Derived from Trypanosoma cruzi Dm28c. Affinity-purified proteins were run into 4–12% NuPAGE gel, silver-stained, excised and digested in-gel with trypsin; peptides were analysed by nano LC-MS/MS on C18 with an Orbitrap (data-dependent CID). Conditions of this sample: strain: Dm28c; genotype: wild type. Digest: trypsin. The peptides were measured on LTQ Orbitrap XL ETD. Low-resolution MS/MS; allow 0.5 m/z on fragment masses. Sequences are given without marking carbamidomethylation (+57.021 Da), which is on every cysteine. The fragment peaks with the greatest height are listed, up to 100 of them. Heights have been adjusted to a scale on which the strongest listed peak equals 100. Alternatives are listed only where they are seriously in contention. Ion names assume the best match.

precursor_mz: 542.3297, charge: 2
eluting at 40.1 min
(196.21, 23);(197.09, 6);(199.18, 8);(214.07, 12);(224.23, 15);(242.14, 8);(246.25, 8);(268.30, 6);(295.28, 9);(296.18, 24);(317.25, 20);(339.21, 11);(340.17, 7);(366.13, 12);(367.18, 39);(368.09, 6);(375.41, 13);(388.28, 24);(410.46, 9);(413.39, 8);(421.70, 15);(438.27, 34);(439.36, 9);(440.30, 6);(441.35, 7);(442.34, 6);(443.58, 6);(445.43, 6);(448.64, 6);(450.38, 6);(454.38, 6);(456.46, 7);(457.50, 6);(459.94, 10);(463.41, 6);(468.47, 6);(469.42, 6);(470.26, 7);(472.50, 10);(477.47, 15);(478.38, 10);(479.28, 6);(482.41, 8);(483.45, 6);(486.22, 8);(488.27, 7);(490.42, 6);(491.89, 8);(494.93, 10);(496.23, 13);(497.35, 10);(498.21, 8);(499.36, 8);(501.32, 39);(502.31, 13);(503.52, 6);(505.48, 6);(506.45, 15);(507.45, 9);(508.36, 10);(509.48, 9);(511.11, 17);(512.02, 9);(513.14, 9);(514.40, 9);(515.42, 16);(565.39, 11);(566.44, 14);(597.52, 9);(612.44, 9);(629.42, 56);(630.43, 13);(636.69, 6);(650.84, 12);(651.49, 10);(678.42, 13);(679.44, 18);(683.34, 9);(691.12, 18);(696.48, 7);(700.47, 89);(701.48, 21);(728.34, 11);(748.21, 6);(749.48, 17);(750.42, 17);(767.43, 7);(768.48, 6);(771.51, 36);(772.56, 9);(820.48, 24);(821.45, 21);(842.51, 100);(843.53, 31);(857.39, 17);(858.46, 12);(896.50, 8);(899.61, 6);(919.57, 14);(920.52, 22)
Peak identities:
mz,ion
246.25,y2 +VK
317.25,y3 +A
388.28,y4 +A
501.32,y5 +I
629.42,y6 +Q
700.47,y7 +A
771.51,y8 +A
842.51,y9 +A
242.14,b2 +QI
696.48,b7
767.43,b8 +A
612.44,y6-NH3
224.23,b2-H2O
295.28,b3-H2O
296.18,b3-NH3
367.18,b4-NH3
438.27,b5-NH3
678.42,b7-H2O
679.44,b7-NH3
749.48,b8-H2O
820.48,b9-H2O
919.57,b10-H2O
920.52,b10-NH3
368.09,b4-NH3 13C
439.36,b5-NH3 13C
502.31,y5 13C
630.43,y6 13C
701.48,y7 13C
772.56,y8 13C
843.53,y9 13C
Sequence: QIAAAQIAAVK (0.99)
PTMs: none
Elemental formula: C48H86N14O14
Monoisotopic mass: 1082.6448 Da
Matched intensity: 52%
Species: Trypanosoma cruzi
Residues the ladder does not order: Q1-I2, V10-K11